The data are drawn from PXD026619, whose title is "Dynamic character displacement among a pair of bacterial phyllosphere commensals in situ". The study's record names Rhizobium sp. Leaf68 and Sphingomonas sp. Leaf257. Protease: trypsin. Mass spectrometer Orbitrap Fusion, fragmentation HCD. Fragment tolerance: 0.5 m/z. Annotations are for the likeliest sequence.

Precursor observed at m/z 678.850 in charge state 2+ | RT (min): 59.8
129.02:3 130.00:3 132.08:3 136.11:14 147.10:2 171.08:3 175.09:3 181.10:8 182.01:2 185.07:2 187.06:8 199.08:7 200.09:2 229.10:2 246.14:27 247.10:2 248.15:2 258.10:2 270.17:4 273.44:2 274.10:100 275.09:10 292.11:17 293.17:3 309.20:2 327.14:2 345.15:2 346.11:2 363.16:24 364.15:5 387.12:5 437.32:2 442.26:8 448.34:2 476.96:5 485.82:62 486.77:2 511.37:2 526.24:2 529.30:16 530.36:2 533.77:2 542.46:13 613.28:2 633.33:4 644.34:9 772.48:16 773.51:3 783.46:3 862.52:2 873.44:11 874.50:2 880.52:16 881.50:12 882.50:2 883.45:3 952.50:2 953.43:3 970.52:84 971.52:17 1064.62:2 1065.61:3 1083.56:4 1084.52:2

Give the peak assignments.
175.09 y1; 246.14 a2; 270.17 y2-H2O; 274.10 b2; 345.15 y3; 387.12 b3; 437.32 y8²⁺; 442.26 y4; 485.82 y9²⁺; 529.30 y5; 530.36 y5 13C; 542.46 y10²⁺; 644.34 y6; 772.48 y7; 773.51 y7 13C; 873.44 y8; 874.50 y8 13C; 952.50 y9-H2O; 953.43 y9-NH3; 970.52 y9; 971.52 y9 13C; 1065.61 y10-H2O; 1083.56 y10; 1084.52 y10 13C

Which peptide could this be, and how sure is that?
SWIPTQDSPGIR
Assignment confidence: firm, 99%
Lower-ranked matches: -